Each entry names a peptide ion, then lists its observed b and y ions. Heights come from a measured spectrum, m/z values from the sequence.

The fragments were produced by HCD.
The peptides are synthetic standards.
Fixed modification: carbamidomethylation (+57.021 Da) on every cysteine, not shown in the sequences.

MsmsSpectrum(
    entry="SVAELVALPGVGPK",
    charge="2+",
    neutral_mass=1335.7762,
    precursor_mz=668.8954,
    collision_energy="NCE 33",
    mz=np.array([147.113, 187.108, 244.166, 258.145, 301.187, 387.187, 457.277, 500.271, 554.330, 599.340, 667.414, 738.451, 837.519, 950.603, 1150.683]),
    abundance=np.array([25, 33, 28, 32, 22, 31, 6, 15, 100, 8, 29, 75, 59, 27, 10]),
    ann=["y1", "b2", "y2", "b3", "y3", "b4", "y5", "b5", "y6", "b6", "y7", "y8", "y9", "y10", "y12"]
)

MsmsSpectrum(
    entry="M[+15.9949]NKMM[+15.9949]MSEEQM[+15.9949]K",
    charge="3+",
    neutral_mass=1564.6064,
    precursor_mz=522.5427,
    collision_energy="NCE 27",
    mz=np.array([147.113, 262.086, 294.148, 334.632, 384.166, 390.181, 400.152, 422.207, 443.668, 449.686, 508.189, 521.221, 523.204, 551.249, 588.724, 636.740, 652.771, 668.256, 680.292, 709.793, 767.324, 799.297, 898.365]),
    abundance=np.array([19, 14, 17, 51, 12, 6, 14, 14, 19, 9, 6, 29, 44, 63, 6, 4, 32, 39, 95, 45, 100, 13, 37]),
    ann=["y1", "b2", "y2", "b5^2", "y6^2", "b3", "b6^2", "y3", "b7^2", "y7^2", "b8^2", "b4", "y8^2", "y4", "y9^2", "b10^2", "y10^2", "b5", "y5", "y11^2", "y6", "b6", "y7"]
)

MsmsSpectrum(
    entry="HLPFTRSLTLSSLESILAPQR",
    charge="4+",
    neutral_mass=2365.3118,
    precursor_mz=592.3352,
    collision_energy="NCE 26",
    mz=np.array([200.619, 251.150, 292.679, 392.737, 400.230, 471.267, 485.277, 527.296, 528.291, 583.838, 584.352, 596.319, 627.354, 670.870, 697.436, 727.412, 784.468, 791.933, 835.449, 891.991]),
    abundance=np.array([11, 25, 6, 3, 53, 73, 22, 6, 12, 26, 100, 5, 13, 19, 9, 19, 16, 34, 47, 11]),
    ann=["y3^2", "b2", "y5^2", "y7^2", "y3", "y4", "b13^3", "b9^2", "b14^3", "b10^2", "y5", "b5", "b11^2", "b12^2", "y6", "b13^2", "y7", "b14^2", "b15^2", "b16^2"]
)

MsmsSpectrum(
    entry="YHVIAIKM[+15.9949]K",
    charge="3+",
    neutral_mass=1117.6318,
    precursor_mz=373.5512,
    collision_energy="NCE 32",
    mz=np.array([147.113, 211.625, 268.167, 294.148, 301.130, 303.686, 360.228, 400.198, 409.762, 422.243, 478.292, 513.282, 535.327, 584.319, 606.364, 697.403, 719.448, 818.517]),
    abundance=np.array([28, 2, 6, 61, 100, 7, 4, 70, 1, 43, 5, 16, 14, 17, 19, 3, 8, 1]),
    ann=["y1", "y3^2", "y4^2", "y2", "b2", "y5^2", "y6^2", "b3", "y7^2", "y3", "y8^2", "b4", "y4", "b5", "y5", "b6", "y6", "y7"]
)

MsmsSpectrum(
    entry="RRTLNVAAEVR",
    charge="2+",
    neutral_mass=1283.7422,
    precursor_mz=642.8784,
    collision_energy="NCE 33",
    mz=np.array([175.119, 274.187, 313.210, 406.248, 441.767, 506.288, 545.304, 555.823, 564.828, 644.373, 758.416, 871.500, 882.527, 972.547, 1011.569, 1110.638, 1128.648]),
    abundance=np.array([37, 100, 7, 2, 2, 12, 1, 9, 80, 3, 3, 5, 7, 13, 33, 8, 6]),
    ann=["y1", "y2", "b2", "b7^2", "b8^2", "b9^2", "y5", "b10^2", "y10^2", "y6", "y7", "y8", "b8", "y9", "b9", "b10", "y10"]
)

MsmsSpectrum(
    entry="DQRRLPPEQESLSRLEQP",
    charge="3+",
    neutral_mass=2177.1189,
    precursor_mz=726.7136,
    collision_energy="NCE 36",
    mz=np.array([116.071, 244.093, 278.651, 335.193, 496.767, 556.295, 560.797, 625.318, 668.834, 669.379, 725.376, 729.389, 755.381, 768.892, 842.473, 889.973, 929.505, 1058.548, 1186.606]),
    abundance=np.array([100, 17, 53, 20, 49, 14, 12, 19, 17, 14, 28, 24, 61, 31, 20, 27, 56, 32, 26]),
    ann=["y1", "b2", "b4^2", "b5^2", "b8^2", "b4", "b9^2", "b10^2", "b11^2", "b5", "b12^2", "y6", "y13^2", "b13^2", "y7", "y15^2", "y8", "y9", "y10"]
)

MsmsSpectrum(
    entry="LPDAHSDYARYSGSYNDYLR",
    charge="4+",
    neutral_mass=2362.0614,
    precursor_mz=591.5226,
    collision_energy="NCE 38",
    mz=np.array([175.119, 211.144, 288.203, 326.171, 376.181, 397.208, 451.266, 534.267, 566.293, 656.294, 679.973, 680.336, 688.815, 697.328, 717.326, 718.315, 732.847, 750.666, 760.842, 814.379, 843.400, 871.892, 899.389, 899.395, 915.408, 930.432, 970.427, 983.938, 987.453, 1019.456, 1074.485, 1076.970, 1237.548, 1376.623]),
    abundance=np.array([57, 4, 23, 2, 1, 1, 96, 3, 29, 24, 4, 39, 2, 5, 2, 6, 8, 8, 3, 62, 9, 21, 4, 4, 100, 5, 4, 23, 15, 18, 13, 13, 12, 2]),
    ann=["y1", "b2", "y2", "b3", "b10^3", "b4", "y3", "b5", "y4", "y16^3", "y17^3", "y5", "b12^2", "y11^2", "b13^2", "y18^3", "y12^2", "y19^3", "b14^2", "y13^2", "y6", "y14^2", "b8", "b16^2", "y15^2", "y7", "b9", "y16^2", "y8", "y17^2", "y9", "y18^2", "y10", "b12"]
)

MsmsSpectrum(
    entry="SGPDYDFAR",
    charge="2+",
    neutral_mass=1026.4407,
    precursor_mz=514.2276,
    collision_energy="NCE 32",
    mz=np.array([145.061, 175.119, 242.114, 246.156, 336.161, 357.140, 393.224, 393.674, 442.201, 470.712, 508.251, 520.204, 635.231, 671.315, 782.299, 786.342, 883.394, 940.416]),
    abundance=np.array([9, 9, 2, 5, 1, 4, 30, 1, 100, 8, 35, 1, 1, 52, 1, 53, 12, 2]),
    ann=["b2", "y1", "b3", "y2", "y5^2", "b4", "y3", "y6^2", "y7^2", "y8^2", "y4", "b5", "b6", "y5", "b7", "y6", "y7", "y8"]
)

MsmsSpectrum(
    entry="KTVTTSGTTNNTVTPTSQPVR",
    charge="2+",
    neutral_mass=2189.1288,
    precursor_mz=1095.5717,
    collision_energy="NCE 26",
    mz=np.array([175.119, 329.218, 371.240, 430.266, 499.299, 531.314, 586.331, 618.346, 675.367, 776.415, 784.431, 877.463, 885.479, 984.547, 1031.524, 1085.595, 1105.548, 1199.638, 1305.664, 1313.681, 1406.712, 1414.729]),
    abundance=np.array([14, 9, 39, 12, 9, 7, 5, 19, 5, 12, 100, 8, 75, 15, 10, 16, 7, 6, 20, 13, 18, 11]),
    ann=["y1", "b3", "y3", "b4", "y4", "b5", "y5", "b6", "b7", "b8", "y7", "b9", "y8", "y9", "y20^2", "y10", "b11", "y11", "b13", "y12", "b14", "y13"]
)

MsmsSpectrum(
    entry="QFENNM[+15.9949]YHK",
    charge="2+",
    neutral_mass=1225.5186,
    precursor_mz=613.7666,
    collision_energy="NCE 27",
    mz=np.array([147.113, 276.134, 284.172, 411.682, 447.235, 549.737, 708.313, 822.356, 951.399, 1098.467]),
    abundance=np.array([55, 47, 28, 14, 16, 23, 26, 59, 100, 15]),
    ann=["y1", "b2", "y2", "y6^2", "y3", "y8^2", "y5", "y6", "y7", "y8"]
)

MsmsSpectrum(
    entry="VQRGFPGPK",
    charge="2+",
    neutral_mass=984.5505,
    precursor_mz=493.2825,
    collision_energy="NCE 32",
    mz=np.array([147.113, 228.134, 244.166, 294.666, 301.187, 343.193, 371.703, 379.719, 384.235, 398.240, 420.230, 441.257, 443.748, 545.308, 588.325, 602.330, 685.378, 742.399, 758.431, 886.489]),
    abundance=np.array([10, 6, 53, 2, 17, 2, 6, 2, 7, 44, 2, 5, 9, 2, 57, 9, 5, 100, 5, 4]),
    ann=["y1", "b2", "y2", "b5^2", "y3", "b6^2", "b7^2", "y7^2", "b3", "y4", "b8^2", "b4", "y8^2", "y5", "b5", "y6", "b6", "b7", "y7", "y8"]
)

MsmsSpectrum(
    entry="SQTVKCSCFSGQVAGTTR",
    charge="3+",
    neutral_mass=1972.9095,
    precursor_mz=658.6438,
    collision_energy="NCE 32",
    mz=np.array([175.119, 216.098, 317.146, 377.214, 434.236, 505.273, 604.341, 732.400, 770.848, 779.859, 789.421, 791.372, 829.393, 876.453, 879.917, 951.402, 1023.522, 1098.471, 1430.615]),
    abundance=np.array([12, 56, 18, 5, 38, 100, 65, 15, 5, 29, 56, 8, 5, 56, 14, 11, 17, 7, 8]),
    ann=["y1", "b2", "b3", "y3", "y4", "y5", "y6", "y7", "b14^2", "y14^2", "y8", "b7", "y15^2", "y9", "y16^2", "b8", "y10", "b9", "y13"]
)